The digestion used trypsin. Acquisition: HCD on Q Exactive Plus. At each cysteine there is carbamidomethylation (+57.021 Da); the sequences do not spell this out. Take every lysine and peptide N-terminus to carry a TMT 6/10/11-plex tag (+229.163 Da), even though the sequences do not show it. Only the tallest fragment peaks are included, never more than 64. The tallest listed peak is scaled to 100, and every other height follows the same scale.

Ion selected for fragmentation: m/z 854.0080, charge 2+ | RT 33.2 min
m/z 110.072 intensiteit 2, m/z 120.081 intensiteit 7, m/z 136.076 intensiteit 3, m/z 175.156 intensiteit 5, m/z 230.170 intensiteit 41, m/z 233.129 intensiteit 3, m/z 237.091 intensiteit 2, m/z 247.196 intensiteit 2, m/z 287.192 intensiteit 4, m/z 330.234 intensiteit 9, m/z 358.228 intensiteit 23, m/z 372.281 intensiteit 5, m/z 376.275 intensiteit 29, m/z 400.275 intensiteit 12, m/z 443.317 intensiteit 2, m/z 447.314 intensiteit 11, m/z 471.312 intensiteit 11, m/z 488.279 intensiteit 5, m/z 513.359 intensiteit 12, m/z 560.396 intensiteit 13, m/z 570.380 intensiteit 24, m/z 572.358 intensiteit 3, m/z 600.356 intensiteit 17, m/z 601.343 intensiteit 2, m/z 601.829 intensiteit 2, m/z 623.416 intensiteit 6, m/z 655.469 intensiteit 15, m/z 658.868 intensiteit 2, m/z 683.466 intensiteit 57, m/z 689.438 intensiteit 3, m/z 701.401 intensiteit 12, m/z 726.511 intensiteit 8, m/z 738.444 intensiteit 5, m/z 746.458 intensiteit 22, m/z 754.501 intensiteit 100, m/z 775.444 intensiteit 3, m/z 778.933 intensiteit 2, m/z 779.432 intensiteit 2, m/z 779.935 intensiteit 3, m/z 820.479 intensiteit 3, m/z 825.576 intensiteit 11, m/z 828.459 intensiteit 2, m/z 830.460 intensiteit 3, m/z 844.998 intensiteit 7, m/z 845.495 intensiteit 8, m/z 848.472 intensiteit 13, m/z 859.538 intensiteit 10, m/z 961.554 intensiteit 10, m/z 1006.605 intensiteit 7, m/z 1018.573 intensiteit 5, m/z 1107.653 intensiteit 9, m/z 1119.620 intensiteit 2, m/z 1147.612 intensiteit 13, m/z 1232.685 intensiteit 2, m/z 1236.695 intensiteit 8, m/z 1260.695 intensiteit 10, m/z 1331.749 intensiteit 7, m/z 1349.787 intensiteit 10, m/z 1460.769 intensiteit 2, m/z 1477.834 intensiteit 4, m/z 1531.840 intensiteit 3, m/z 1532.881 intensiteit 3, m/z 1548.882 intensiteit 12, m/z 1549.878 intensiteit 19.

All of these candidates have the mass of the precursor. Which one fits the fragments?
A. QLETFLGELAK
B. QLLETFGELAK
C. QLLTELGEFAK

QLETFLGELAK, choice A. The number of matched b and y ions is 20 for A, 14 for B and 8 for C.

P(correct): 0.99
Labelled peaks:
120.081	imm. F
230.170	tag ion
330.234	a1
358.228	b1
376.275	y1
443.317	a2
447.314	y2
471.312	b2
560.396	y3
572.358	a3
600.356	b3
689.438	y4
701.401	b4
746.458	y5
820.479	a5
830.460	b5-H2O
844.998	parent-H2O++
845.495	parent-NH3++
848.472	b5
859.538	y6
961.554	b6
1006.605	y7
1018.573	b7
1107.653	y8
1119.620	a8
1147.612	b8
1236.695	y9
1260.695	b9
1331.749	b10
1349.787	y10